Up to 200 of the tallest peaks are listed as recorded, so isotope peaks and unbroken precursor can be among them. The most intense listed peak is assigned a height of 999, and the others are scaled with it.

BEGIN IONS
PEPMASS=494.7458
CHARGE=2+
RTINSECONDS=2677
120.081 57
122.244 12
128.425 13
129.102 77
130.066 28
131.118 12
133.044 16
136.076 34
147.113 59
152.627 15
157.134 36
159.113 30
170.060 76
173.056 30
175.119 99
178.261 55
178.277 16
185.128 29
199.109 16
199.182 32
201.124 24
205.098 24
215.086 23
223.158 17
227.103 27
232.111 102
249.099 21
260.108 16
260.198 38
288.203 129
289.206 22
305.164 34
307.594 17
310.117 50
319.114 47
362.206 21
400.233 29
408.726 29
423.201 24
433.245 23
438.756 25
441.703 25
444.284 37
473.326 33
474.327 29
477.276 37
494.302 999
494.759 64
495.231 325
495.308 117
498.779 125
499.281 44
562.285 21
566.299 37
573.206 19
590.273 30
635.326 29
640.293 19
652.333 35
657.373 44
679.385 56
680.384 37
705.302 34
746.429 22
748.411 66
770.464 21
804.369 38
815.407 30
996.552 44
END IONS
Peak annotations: y1 (175.12) | y2 (288.20) | y4 (566.30) | y5 (679.39) | y6++ (408.73) | b1 (173.06) | b2 (310.12) | b3 (423.20) | immonium Y (136.08) | y2 isotope (289.21) | y5 isotope (680.38)
Best hit: (+43.01)-EHIYDLR
Certainty: 65%
Other contenders: ALVDGPC(+57.02)TR [5%]
The fragments do not clearly separate these candidates.
Precursor neutral mass: 987.477 Da

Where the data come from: The sample comes from Mus musculus. Recorded for this sample: material: testis; time: 4 weeks postnatal; extract: 80S ribosome (monosome) proteins. Cleaved with trypsin. Setup: Orbitrap Fusion Lumos, HCD.